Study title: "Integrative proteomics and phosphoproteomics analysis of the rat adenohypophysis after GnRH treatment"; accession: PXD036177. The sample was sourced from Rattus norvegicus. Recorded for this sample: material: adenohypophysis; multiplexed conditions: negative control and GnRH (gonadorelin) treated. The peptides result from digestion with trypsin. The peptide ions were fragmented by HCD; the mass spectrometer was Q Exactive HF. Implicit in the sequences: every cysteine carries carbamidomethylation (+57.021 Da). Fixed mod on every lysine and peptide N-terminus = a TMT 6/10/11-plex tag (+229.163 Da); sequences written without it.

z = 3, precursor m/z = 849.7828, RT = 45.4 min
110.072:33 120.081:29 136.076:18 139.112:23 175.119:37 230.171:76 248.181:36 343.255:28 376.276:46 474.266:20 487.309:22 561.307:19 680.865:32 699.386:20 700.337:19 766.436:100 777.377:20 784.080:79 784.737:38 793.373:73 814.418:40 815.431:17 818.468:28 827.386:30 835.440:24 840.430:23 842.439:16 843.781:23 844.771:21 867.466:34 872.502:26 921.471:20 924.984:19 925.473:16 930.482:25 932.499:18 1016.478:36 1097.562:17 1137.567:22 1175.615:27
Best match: LGSPDDSN(+0.98)SALLSLPGYRPTTR
ID confidence: 0.90
Molecular formula: C107[13C]4H180N29[15N]O38; Explained intensity: 41%; Cleavages seen: 7 of 21; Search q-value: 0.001; Protein: Nuclear mitotic apparatus protein 1 (Numa1, F1LW91); Protein positions: 1854-1875; Organism: Rattus norvegicus; Neutral mass: 2546.327 Da
Annotated peaks:
110.072 33 ?
120.081 29 ?
136.076 18 immonium Y
139.112 23 ?
175.119 37 y1
230.171 76 cleaved tag
248.181 36 ?
343.255 28 b1
376.276 46 ?
474.266 20 y4
487.309 22 b3
561.307 19 ?
680.865 32 ?
699.386 20 b5
700.337 19 ?
766.436 100 y14++
777.377 20 ?
784.080 79 ?
784.737 38 ?
793.373 73 ?
814.418 40 b6
815.431 17 y15-NH3++
818.468 28 ?
827.386 30 ?
835.440 24 ?
840.430 23 ?
842.439 16 ?
843.781 23 p-H2O+++
844.771 21 ?
867.466 34 y16++
872.502 26 ?
921.471 20 ?
924.984 19 y17++
925.473 16 ?
930.482 25 y8-NH3
932.499 18 ?
1016.478 36 b8
1097.562 17 ?
1137.567 22 ?
1175.615 27 ?